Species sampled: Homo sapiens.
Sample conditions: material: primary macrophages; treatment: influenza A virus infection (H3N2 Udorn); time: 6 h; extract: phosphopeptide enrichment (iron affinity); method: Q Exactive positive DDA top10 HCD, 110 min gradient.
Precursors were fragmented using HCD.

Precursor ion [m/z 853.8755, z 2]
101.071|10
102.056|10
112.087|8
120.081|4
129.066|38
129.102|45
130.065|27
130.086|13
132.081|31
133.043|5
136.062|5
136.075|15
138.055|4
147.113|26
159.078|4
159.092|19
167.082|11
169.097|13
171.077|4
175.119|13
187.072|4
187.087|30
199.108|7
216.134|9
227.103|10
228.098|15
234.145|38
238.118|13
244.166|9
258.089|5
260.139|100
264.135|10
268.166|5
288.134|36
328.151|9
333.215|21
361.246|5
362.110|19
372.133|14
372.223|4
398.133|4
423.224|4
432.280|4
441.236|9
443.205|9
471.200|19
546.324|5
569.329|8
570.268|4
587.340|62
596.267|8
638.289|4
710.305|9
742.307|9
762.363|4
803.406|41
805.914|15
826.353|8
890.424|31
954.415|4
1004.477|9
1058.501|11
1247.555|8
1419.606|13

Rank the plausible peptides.
#1 TWGDGGENSPC[Carbamidomethyl]NVVSK (prob. 99%)

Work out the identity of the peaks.
a2 260.139, y1-H2O 129.102, y7 803.406, y2 234.145, b2 288.134, y8 890.424, y1 147.113, y3 333.215, int PC[Carbamidomethyl]NV 471.200, immonium W 159.092, int PC[Carbamidomethyl]N 372.133, y14 1419.606, y1-NH3 130.086, immonium E 102.056, y14^2 710.305, y9 1004.477, y2-H2O 216.134, y12 1247.555, y5 546.324, immonium C(cam) 133.043, y4 432.280, int PC[Carbamidomethyl]NVV 570.268